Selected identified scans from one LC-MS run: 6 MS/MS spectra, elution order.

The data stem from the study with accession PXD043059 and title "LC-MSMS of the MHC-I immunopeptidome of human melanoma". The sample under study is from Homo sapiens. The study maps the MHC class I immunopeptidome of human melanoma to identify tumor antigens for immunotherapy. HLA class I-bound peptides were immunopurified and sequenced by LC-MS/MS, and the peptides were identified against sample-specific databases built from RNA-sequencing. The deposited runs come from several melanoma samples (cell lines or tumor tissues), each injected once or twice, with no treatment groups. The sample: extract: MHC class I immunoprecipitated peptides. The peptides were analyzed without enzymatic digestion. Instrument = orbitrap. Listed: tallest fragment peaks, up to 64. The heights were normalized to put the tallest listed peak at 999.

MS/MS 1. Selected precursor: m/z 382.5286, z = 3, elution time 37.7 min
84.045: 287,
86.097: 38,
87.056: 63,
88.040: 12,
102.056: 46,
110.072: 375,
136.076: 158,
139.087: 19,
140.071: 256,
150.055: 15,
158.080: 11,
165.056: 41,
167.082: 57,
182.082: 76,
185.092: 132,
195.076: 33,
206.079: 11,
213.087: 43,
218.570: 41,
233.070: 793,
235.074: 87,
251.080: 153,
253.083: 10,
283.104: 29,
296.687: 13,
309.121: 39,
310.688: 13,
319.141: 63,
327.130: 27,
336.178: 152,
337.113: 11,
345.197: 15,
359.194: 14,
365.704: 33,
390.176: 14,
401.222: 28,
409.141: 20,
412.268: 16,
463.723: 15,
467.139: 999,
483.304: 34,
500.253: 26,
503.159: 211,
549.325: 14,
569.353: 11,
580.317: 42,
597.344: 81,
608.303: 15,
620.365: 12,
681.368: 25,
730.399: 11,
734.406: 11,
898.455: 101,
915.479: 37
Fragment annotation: 182.082 = y(1) +Y | 319.141 = y(2) +H | 390.176 = y(3) +A | 730.399 = y(6) +ARL | 365.704 = y(6)^2 | 401.222 = y(7)^2 +A | 915.479 = y(8) +N | 898.455 = y(8)-NH3 | 500.253 = y(9)-NH3^2 | 213.087 = b(2)-H2O | 327.130 = b(3)-H2O | 102.056 = a(1) | 412.268 = int(AARL) | 84.045 = immonium E-H2O | 86.097 = immonium L/I | 87.056 = immonium N | 110.072 = immonium H | 136.076 = immonium Y
Best hit: ETNAARLAHY (confidence 99%)

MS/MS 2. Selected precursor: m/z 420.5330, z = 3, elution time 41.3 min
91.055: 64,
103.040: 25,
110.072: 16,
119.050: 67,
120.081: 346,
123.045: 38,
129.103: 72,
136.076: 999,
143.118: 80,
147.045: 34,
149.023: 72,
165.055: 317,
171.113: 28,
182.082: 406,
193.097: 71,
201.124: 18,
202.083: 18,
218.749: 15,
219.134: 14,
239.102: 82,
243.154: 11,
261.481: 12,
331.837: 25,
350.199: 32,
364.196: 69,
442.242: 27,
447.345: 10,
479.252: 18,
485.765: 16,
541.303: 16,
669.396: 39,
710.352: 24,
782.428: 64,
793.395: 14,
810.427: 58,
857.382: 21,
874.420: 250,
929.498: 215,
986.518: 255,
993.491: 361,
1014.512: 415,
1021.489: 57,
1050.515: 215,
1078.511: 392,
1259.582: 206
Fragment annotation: 182.082 = y(1) +Y | 239.102 = y(2) +G | 171.113 = b(2) +AV | 442.242 = b(4) +RD | 364.196 = b(6)^2 +RE | 874.420 = b(7) +M[Oxidation] | 1021.489 = b(8) +F | 1078.511 = b(9) +G | 710.352 = b(6)-NH3 | 810.427 = b(7)-CH4SO | 1014.512 = b(9)-CH4SO | 143.118 = a(2) | 993.491 = a(8) | 1050.515 = a(9) | 1259.582 = precursor | 120.081 = immonium F | 136.076 = immonium Y
Best hit: AVRDREM[Oxidation]FGY (confidence 99%)

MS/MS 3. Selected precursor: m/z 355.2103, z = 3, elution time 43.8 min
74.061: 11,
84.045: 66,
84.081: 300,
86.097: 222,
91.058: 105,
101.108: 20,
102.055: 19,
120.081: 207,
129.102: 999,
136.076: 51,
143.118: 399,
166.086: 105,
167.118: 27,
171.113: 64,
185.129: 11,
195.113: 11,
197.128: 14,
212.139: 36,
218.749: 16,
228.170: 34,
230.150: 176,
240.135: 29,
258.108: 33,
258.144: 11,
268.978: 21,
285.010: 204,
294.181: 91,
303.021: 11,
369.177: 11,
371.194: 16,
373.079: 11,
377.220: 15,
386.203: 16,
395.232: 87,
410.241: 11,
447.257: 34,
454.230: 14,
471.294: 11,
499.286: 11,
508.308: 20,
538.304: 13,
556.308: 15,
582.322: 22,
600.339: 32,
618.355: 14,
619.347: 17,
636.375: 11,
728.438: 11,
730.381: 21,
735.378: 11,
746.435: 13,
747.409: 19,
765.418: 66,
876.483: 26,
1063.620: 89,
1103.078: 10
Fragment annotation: 166.086 = y(1) +F | 294.181 = y(2) +K | 395.232 = y(3) +T | 508.308 = y(4) +I | 636.375 = y(5) +Q | 765.418 = y(6) +E | 447.257 = y(7)^2 +K | 171.113 = b(2) +AV | 556.308 = b(5) +KEQ | 377.220 = y(3)-H2O | 618.355 = y(5)-H2O | 619.347 = y(5)-NH3 | 747.409 = y(6)-H2O | 876.483 = y(7)-NH3 | 410.241 = b(4)-H2O | 538.304 = b(5)-H2O | 143.118 = a(2) | 1063.620 = precursor | 371.194 = int(EQI) | 386.203 = int(KEQ) | 471.294 = int(QITK) | 499.286 = int(KEQI) | 74.061 = immonium T | 84.045 = immonium E-H2O | 84.081 = immonium K-NH3 | 86.097 = immonium L/I | 101.108 = immonium K | 102.055 = immonium E | 120.081 = immonium F
Best hit: AVKEQITKF (confidence 99%)

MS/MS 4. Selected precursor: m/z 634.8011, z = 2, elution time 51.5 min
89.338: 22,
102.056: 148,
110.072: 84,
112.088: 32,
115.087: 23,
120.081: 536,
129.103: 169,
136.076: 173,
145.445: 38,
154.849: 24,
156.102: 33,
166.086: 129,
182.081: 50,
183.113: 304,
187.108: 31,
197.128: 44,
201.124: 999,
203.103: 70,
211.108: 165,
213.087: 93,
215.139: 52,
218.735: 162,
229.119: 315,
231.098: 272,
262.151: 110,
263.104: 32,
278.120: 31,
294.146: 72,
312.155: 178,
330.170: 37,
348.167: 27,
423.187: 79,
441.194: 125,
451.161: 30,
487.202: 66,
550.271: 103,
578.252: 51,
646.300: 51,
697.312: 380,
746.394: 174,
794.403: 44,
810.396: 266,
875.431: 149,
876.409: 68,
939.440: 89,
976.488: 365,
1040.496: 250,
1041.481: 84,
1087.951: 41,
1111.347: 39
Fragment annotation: 166.086 = y(1) +F | 550.271 = y(4) +RNN | 697.312 = y(5) +M[Oxidation] | 810.396 = y(6) +I | 939.440 = y(7) +E | 1040.496 = y(8) +T | 229.119 = b(2) +EV | 330.170 = b(3) +T | 875.431 = b(7) | 263.104 = y(2)-NH3 | 746.394 = y(6)-CH4SO | 976.488 = y(8)-CH4SO | 211.108 = b(2)-H2O | 312.155 = b(3)-H2O | 441.194 = b(4)-H2O | 102.056 = a(1) | 201.124 = a(2) | 203.103 = int(TE-CO) | 213.087 = int(TE-H2O) | 231.098 = int(TE) | 112.088 = immonium R-NH3 | 120.081 = immonium F
Best hit: EVTEIM[Oxidation]RNNF (confidence 99%)

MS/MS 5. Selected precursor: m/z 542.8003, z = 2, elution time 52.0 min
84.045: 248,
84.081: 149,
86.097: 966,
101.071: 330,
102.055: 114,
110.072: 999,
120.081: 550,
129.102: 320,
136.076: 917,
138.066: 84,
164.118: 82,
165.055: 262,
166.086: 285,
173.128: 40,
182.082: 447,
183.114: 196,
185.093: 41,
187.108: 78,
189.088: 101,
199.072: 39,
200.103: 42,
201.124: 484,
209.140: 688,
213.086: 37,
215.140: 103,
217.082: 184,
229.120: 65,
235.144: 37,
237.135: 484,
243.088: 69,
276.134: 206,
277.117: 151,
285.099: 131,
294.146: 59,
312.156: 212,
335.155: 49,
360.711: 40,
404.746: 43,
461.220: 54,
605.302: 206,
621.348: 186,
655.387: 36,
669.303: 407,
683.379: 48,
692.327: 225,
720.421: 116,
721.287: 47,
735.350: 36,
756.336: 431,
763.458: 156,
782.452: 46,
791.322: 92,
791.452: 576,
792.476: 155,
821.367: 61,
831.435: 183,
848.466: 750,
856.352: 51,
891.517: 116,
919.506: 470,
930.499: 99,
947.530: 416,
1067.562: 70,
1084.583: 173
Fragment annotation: 166.086 = y(1) +F | 294.146 = y(2) +Q | 848.466 = y(7) | 947.530 = y(8) +V | 237.135 = b(2) +HV | 621.348 = b(5) +IRD | 720.421 = b(6) +V | 360.711 = b(6)^2 | 791.452 = b(7) +A | 919.506 = b(8) +Q | 276.134 = y(2)-H2O | 277.117 = y(2)-NH3 | 831.435 = y(7)-NH3 | 930.499 = y(8)-NH3 | 209.140 = a(2) | 763.458 = a(7) | 891.517 = a(8) | 1084.583 = precursor | 200.103 = int(AQ) | 84.045 = immonium Q-NH3 | 86.097 = immonium L/I | 101.071 = immonium Q | 110.072 = immonium H | 120.081 = immonium F
Best hit: HVIRDVAQF (confidence 99%)

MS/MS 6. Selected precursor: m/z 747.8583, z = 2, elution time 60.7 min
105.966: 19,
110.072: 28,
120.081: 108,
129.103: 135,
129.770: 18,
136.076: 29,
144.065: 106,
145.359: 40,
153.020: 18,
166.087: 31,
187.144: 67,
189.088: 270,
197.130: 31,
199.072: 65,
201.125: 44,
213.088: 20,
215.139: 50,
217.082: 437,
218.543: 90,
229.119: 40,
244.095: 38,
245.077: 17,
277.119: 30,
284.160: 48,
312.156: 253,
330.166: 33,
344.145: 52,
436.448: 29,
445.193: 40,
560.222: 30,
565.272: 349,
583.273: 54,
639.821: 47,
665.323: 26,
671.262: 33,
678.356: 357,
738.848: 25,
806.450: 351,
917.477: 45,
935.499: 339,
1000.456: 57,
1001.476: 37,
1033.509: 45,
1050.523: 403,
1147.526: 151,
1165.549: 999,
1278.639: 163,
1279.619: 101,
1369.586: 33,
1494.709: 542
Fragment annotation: 166.087 = y(1) +F | 565.272 = y(4) +RNE | 678.356 = y(5) +L | 806.450 = y(6) +K | 935.499 = y(7) +E | 1050.523 = y(8) +D | 1165.549 = y(9) +D | 583.273 = y(9)^2 | 1278.639 = y(10) +I | 639.821 = y(10)^2 | 217.082 = b(2) +DT | 330.166 = b(3) +I | 445.193 = b(4) +D | 560.222 = b(5) +D | 665.323 = b(11)^2 | 277.119 = y(2)-H2O | 917.477 = y(7)-H2O | 1033.509 = y(8)-NH3 | 1147.526 = y(9)-H2O | 199.072 = b(2)-H2O | 312.156 = b(3)-H2O | 671.262 = b(6)-H2O | 189.088 = a(2) | 738.848 = precursor-H2O^2 | 1494.709 = precursor | 187.144 = int(TI-CO) | 197.130 = int(TI-H2O) | 201.125 = int(ID-CO) | 215.139 = int(TI) | 229.119 = int(ID) | 244.095 = int(NE) | 245.077 = int(DE) | 344.145 = int(IDD) | 120.081 = immonium F
Best hit: DTIDDEKLRNEF (confidence 99%)